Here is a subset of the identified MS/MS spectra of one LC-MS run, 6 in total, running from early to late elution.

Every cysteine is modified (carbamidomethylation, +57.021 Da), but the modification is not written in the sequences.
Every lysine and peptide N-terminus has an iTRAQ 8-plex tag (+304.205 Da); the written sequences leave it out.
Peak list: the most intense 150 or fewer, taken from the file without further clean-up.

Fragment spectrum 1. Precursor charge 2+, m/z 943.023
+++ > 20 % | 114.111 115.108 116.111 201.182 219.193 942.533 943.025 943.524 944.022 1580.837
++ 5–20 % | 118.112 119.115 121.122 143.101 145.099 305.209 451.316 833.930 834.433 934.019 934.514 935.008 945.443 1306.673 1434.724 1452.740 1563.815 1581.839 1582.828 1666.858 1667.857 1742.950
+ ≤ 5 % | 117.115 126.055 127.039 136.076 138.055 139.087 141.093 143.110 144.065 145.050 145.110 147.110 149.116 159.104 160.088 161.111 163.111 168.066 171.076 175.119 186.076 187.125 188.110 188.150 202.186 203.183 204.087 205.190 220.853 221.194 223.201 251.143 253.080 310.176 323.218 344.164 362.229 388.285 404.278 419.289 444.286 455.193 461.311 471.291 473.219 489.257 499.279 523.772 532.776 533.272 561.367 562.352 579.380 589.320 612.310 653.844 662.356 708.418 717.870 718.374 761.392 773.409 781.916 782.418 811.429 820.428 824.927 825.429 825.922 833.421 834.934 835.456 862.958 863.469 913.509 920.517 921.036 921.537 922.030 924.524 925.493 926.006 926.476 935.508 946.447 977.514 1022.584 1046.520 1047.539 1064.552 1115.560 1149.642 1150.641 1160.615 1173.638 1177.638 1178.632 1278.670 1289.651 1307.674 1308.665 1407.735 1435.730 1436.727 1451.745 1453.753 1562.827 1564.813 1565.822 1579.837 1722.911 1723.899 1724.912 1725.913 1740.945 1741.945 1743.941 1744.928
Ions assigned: {"114.111": "tag reporter", "115.108": "tag reporter", "116.111": "tag reporter", "117.115": "tag reporter", "118.112": "tag reporter", "119.115": "tag reporter", "121.122": "tag reporter", "451.316": "y1", "461.311": "b1", "489.257": "b5^2", "523.772": "b6-H2O^2", "532.776": "b6^2", "561.367": "y2-H2O", "562.352": "y2-NH3", "579.380": "y2", "589.320": "b7^2", "653.844": "b8^2", "708.418": "y3", "717.870": "b9^2", "718.374": "b9^2 isotope", "863.469": "b4", "934.019": "prec-H2O^2", "934.514": "prec-NH3^2", "935.008": "prec-NH3^2 isotope", "935.508": "prec-NH3^2 2nd isotope", "943.025": "prec^2", "943.524": "prec^2 isotope", "944.022": "prec^2 2nd isotope", "977.514": "b5", "1022.584": "y6", "1046.520": "b6-H2O", "1047.539": "b6-NH3", "1064.552": "b6", "1149.642": "a7", "1150.641": "a7 isotope", "1160.615": "b7-NH3", "1177.638": "b7", "1178.632": "b7 isotope", "1278.670": "a8", "1289.651": "b8-NH3", "1306.673": "b8", "1307.674": "b8 isotope", "1407.735": "y9-NH3", "1434.724": "b9", "1435.730": "b9 isotope", "1436.727": "b9 2nd isotope"}
Candidate: RLCENSIEQK
Match confidence: confident, 99%
Molecular formula: C65[13C]14H137N23[15N]2O25S | Matched intensity: 55% | From protein: Prolyl 3-hydroxylase 1 (C7M84_009034, A0A423T7Z1) | Location: 235-244

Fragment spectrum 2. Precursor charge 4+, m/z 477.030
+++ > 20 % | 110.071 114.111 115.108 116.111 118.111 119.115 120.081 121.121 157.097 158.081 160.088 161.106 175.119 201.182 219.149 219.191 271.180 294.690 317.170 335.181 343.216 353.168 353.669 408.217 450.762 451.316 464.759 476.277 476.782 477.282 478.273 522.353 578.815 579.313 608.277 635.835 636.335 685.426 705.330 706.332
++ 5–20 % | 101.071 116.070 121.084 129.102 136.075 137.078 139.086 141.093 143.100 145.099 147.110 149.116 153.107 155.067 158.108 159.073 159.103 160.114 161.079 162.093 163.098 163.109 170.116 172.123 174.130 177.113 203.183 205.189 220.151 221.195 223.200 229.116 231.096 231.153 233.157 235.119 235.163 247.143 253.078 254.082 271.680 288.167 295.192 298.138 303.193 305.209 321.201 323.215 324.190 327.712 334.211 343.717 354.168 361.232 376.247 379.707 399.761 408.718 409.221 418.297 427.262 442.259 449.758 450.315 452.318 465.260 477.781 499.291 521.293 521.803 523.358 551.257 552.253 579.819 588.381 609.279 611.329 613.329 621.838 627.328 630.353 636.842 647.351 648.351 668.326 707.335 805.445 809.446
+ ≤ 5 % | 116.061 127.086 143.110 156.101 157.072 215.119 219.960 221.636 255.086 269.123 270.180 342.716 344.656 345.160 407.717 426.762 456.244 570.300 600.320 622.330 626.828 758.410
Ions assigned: {"101.071": "imm Q", "110.071": "imm H", "114.111": "tag reporter", "115.108": "tag reporter", "116.111": "tag reporter", "118.111": "tag reporter", "119.115": "tag reporter", "121.121": "tag reporter", "305.209": "tag ion", "379.707": "b4^2", "408.217": "b5^2", "408.718": "b5^2 isotope", "409.221": "b5^2 2nd isotope", "451.316": "y1", "452.318": "y1 isotope", "456.244": "b6-NH3^2", "464.759": "b6^2", "465.260": "b6^2 isotope", "522.353": "y2", "523.358": "y2 isotope", "570.300": "b8-NH3^2", "578.815": "b8^2", "579.313": "b8^2 isotope", "579.819": "b8^2 2nd isotope", "626.828": "b9-H2O^2", "627.328": "b9-NH3^2", "630.353": "b3", "635.835": "b9^2", "636.335": "b9^2 isotope", "636.842": "b9^2 2nd isotope", "758.410": "b4"}
Candidate: TSHQGLLDNIAK
Match confidence: confident, 99%
Molecular formula: C69[13C]14H141N23[15N]2O25 | Matched intensity: 29%

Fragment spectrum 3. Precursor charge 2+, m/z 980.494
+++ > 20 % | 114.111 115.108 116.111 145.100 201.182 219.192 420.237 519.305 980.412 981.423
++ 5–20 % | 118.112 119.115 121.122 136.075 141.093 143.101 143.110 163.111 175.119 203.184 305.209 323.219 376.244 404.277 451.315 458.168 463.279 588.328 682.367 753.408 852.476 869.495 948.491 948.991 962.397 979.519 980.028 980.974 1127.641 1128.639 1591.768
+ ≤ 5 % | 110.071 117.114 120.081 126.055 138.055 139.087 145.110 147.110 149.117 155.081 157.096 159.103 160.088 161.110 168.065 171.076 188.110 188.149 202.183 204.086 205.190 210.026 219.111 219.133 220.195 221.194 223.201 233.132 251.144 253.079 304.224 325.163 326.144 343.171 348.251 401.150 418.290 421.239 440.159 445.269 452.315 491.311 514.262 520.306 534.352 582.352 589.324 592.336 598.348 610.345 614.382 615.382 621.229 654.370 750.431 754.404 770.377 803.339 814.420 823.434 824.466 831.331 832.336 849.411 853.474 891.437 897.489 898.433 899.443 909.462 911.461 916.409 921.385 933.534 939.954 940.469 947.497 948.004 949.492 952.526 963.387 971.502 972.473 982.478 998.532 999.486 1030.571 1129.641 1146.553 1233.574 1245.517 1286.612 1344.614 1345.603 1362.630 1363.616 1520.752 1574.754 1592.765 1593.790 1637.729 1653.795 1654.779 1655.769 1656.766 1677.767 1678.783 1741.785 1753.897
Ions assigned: {"114.111": "tag reporter", "115.108": "tag reporter", "116.111": "tag reporter", "117.114": "tag reporter", "118.112": "tag reporter", "119.115": "tag reporter", "121.122": "tag reporter", "305.209": "tag ion", "348.251": "a1", "376.244": "b1", "445.269": "b2-H2O", "451.315": "y1", "452.315": "y1 isotope", "463.279": "b2", "534.352": "y2-CH4SO", "582.352": "a3", "592.336": "b3-H2O", "598.348": "y2", "610.345": "b3", "770.377": "b4", "814.420": "y4", "897.489": "y5-CH4SO", "898.433": "b5", "899.443": "b5 isotope", "948.491": "prec-CH4SO^2", "948.991": "prec-CH4SO^2 isotope", "949.492": "prec-CH4SO^2 2nd isotope", "998.532": "y6-CH4SO", "999.486": "b6", "1146.553": "b7", "1233.574": "b8", "1344.614": "b9-H2O", "1362.630": "b9"}
Candidate: ASFCQTFSEM(ox)K
Match confidence: fairly confident, 90%
Molecular formula: C71[13C]14H134N20[15N]2O26S2 | Matched intensity: 38% | From protein: Cytochrome c oxidase subunit 4 (C7M84_021591, A0A423U8F6) | Location: 93-103

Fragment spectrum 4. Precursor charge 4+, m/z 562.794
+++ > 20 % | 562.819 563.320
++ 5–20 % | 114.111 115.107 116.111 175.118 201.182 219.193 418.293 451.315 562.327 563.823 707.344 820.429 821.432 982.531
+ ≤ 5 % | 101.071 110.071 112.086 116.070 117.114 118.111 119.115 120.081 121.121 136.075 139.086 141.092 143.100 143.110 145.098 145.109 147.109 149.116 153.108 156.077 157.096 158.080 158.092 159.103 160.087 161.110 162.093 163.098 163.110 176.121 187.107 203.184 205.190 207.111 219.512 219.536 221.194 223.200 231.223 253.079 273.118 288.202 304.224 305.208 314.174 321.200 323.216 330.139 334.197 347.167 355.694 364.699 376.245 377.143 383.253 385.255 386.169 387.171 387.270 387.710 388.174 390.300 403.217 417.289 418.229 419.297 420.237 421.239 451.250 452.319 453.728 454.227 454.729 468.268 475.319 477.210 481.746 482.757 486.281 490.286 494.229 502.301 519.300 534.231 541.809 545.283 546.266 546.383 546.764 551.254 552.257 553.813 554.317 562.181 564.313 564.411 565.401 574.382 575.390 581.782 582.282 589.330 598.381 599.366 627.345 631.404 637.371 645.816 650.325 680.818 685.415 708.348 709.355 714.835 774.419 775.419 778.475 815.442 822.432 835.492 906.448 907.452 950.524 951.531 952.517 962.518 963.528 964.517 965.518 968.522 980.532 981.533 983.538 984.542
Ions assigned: {"101.071": "imm Q", "110.071": "imm H", "114.111": "tag reporter", "115.107": "tag reporter", "116.111": "tag reporter", "117.114": "tag reporter", "118.111": "tag reporter", "119.115": "tag reporter", "121.121": "tag reporter", "376.245": "b1", "387.710": "b4^2", "451.315": "y1", "452.319": "y1 isotope", "481.746": "b6^2", "546.266": "b7^2", "546.764": "b7^2 isotope", "581.782": "b8^2", "582.282": "b8^2 isotope", "598.381": "y2", "645.816": "b9^2", "680.818": "b10-NH3^2", "685.415": "y3", "774.419": "b4", "775.419": "b4 isotope"}
Candidate: AFNHMGEAQSSVSFK
Match confidence: fairly confident, 90%
Molecular formula: C85[13C]14H154N26[15N]2O29S | Matched intensity: 17% | From protein: I-connectin (C7M84_016129, A0A3R7NSY1) | Location: 2245-2259

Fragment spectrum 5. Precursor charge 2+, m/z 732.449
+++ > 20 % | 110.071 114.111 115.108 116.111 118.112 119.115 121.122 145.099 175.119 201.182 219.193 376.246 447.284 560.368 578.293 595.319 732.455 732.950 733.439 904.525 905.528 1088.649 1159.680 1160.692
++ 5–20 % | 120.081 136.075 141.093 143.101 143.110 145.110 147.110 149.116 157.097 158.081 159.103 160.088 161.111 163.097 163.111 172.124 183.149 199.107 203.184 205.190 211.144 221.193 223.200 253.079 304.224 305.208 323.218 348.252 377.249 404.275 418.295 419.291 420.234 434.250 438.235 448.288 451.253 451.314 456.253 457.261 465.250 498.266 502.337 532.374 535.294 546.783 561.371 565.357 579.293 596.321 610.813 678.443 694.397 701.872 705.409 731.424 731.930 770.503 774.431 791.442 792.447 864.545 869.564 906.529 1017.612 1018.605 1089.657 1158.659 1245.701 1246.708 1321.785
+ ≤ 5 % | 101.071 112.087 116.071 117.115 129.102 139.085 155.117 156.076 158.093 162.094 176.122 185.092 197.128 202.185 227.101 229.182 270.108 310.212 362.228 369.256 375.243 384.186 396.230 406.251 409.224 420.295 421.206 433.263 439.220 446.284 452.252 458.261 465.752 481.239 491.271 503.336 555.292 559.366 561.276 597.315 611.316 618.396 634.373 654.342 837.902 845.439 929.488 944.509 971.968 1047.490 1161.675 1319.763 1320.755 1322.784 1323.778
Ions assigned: {"112.087": "imm R-NH3", "114.111": "tag reporter", "115.108": "tag reporter", "116.111": "tag reporter", "117.115": "tag reporter", "118.112": "tag reporter", "119.115": "tag reporter", "121.122": "tag reporter", "158.093": "y1-NH3", "175.119": "y1", "176.122": "y1 isotope", "183.149": "int. IP-CO", "197.128": "int. VP", "199.107": "int. PE-CO", "211.144": "int. IP", "227.101": "int. PE", "310.212": "int. PIV", "348.252": "a1", "376.246": "b1", "377.249": "b1 isotope", "384.186": "y3-NH3", "419.291": "a2", "420.295": "a2 isotope", "421.206": "int. PPPE", "447.284": "b2", "448.288": "b2 isotope", "481.239": "y4-NH3", "498.266": "y4", "532.374": "a3", "560.368": "b3", "561.371": "b3 isotope", "578.293": "y5-NH3", "579.293": "y5-NH3 isotope", "595.319": "y5", "596.321": "y5 isotope", "694.397": "y6", "770.503": "b5", "869.564": "b6", "904.525": "y8", "905.528": "y8 isotope", "906.529": "y8 2nd isotope", "1017.612": "y9", "1088.649": "y10", "1089.657": "y10 isotope"}
Candidate: AAIPIVPPPER
Match confidence: confident, 99%
Molecular formula: C61[13C]7H114N17[15N]O17 | Matched intensity: 53% | From protein: Protein CASC3 (C7M84_022640, A0A3R7PET7) | Location: 598-608

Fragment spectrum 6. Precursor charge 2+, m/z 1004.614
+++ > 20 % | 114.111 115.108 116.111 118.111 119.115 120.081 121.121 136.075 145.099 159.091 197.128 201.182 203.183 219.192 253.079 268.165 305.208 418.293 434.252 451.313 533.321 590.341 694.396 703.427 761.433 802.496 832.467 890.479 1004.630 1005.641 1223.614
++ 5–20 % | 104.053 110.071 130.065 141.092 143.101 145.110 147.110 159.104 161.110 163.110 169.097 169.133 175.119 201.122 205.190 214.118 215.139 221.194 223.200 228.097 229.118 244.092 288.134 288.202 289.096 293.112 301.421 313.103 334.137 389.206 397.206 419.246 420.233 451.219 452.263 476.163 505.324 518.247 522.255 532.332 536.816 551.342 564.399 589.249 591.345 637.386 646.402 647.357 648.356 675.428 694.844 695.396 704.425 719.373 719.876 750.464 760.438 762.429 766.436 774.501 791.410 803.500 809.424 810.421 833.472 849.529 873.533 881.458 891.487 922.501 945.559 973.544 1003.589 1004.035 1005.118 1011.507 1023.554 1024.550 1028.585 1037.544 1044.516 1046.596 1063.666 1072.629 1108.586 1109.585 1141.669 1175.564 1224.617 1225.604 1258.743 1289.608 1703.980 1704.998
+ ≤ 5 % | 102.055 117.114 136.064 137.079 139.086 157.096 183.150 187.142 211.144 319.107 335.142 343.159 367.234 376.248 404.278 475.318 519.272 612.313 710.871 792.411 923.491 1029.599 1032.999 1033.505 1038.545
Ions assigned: {"102.055": "imm E", "114.111": "tag reporter", "115.108": "tag reporter", "116.111": "tag reporter", "117.114": "tag reporter", "118.111": "tag reporter", "119.115": "tag reporter", "121.121": "tag reporter", "305.208": "tag ion", "434.252": "b1", "451.313": "y1", "505.324": "a2", "532.332": "y7^2", "533.321": "b2", "564.399": "y2", "646.402": "b3", "675.428": "y3-H2O", "750.464": "y4", "761.433": "b4", "832.467": "b5", "833.472": "b5 isotope", "849.529": "y5", "945.559": "b6", "1028.585": "b7-H2O", "1046.596": "b7", "1063.666": "y7", "1141.669": "b8-H2O", "1258.743": "b9"}
Candidate: EVLDAITIVGELK
Match confidence: confident, 99%
Molecular formula: C77[13C]14H158N20[15N]2O27 | Matched intensity: 32% | From protein: Diaphanous (C7M84_000629, A0A3R7MEU9) | Location: 248-260

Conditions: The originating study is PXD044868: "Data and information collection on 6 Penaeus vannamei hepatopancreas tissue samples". Material from Penaeus vannamei was analysed. Shrimp (Penaeus vannamei) were injected with dsRNA against interferon regulatory factor (PvIRF) or control EGFP dsRNA, then infected with white spot syndrome virus 12 h later. Hepatopancreas was collected 12 h after infection, pooled into three subgroups per group, and profiled by iTRAQ quantitative proteomics. Sample conditions: material: hepatopancreas; treatment: white spot syndrome virus infection; time: 12 h post infection. The digestion used trypsin. Source instrument: Q Exactive HF.